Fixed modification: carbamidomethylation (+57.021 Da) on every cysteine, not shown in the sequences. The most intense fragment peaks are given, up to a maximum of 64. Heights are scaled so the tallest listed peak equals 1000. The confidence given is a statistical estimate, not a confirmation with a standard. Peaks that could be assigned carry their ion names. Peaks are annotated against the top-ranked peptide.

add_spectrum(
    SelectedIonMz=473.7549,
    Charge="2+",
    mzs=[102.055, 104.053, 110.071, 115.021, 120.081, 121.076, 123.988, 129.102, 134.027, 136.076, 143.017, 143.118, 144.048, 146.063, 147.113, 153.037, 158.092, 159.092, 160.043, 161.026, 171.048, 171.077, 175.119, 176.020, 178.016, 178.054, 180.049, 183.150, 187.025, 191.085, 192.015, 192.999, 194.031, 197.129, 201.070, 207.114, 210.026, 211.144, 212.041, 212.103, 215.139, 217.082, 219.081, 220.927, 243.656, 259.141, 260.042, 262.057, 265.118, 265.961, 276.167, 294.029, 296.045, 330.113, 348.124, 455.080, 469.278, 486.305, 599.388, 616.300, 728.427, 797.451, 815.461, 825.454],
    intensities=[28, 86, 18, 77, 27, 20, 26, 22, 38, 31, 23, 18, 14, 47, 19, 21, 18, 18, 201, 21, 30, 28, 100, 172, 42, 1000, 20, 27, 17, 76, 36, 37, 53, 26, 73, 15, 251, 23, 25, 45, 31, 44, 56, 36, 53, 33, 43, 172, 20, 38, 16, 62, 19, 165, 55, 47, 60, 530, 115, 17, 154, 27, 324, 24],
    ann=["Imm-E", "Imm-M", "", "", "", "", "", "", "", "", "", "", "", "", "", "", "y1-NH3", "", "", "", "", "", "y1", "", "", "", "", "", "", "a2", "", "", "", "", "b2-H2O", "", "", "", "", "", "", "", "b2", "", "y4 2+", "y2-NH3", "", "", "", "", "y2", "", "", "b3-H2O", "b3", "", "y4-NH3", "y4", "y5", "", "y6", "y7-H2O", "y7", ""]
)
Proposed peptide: MSEIPLTR, secure, 99%
Formula: C40H71N11O13S; Theoretical neutral mass: 945.4954 Da; Precursor error: -0.1 ppm; Matched intensity: 39%; Cleavages seen: 6 of 7; From protein: Bromodomain adjacent to zinc finger domain protein 2A (Baz2a, Q91YE5); Observed mass: 945.495 Da; Order not shown by the fragments: P5-L6

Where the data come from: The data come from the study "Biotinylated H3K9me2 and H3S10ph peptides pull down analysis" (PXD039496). The sample derives from Mus musculus. Recorded for this sample: strain: EGFP-SSC cell line; material: spermatogonial stem cell lysate; treatment: H3K9me2 peptide bait; time: 48 h differentiation co-culture; extract: biotin-streptavidin peptide pull-down, on-bead digest. Proteolytic enzyme: trypsin. Which instrument? Orbitrap Fusion Lumos. Fragments with a clear isotope pattern were recalculated as singly charged ions.